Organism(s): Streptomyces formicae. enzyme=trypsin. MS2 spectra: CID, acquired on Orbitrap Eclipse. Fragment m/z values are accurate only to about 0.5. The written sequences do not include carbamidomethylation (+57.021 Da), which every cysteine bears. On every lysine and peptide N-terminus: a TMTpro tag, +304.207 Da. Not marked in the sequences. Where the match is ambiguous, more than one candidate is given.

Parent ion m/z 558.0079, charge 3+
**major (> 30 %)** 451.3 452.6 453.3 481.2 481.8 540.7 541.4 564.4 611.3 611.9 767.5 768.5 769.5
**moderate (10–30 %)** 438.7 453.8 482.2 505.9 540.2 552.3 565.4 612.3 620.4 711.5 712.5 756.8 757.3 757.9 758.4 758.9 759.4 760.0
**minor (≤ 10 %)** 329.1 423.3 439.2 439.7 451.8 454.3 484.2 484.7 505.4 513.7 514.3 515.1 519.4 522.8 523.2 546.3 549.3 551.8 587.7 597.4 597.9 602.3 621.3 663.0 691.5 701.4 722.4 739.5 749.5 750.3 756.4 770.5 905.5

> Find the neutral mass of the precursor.
1671.002 Da, calculated as (m/z − 1.00728) × 3.

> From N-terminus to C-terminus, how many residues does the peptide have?
It has 9 residues.

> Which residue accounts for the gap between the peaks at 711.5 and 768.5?
Difference 57.0, in line with glycine (G) (residue mass 57.0).

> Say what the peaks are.
451.3 y1
452.6 b5 2+
481.2 b6 2+
519.4 b2
552.3 parent-H2O 3+
564.4 y2
565.4 y2 M+1
611.3 b8 2+
620.4 b3
621.3 b3 M+1
711.5 y3
712.5 y3 M+1
749.5 b4-H2O
750.3 b4-H2O M+1
767.5 b4
768.5 y4
769.5 y4 M+1
905.5 y5

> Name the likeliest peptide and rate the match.
TITFHGFLK 99%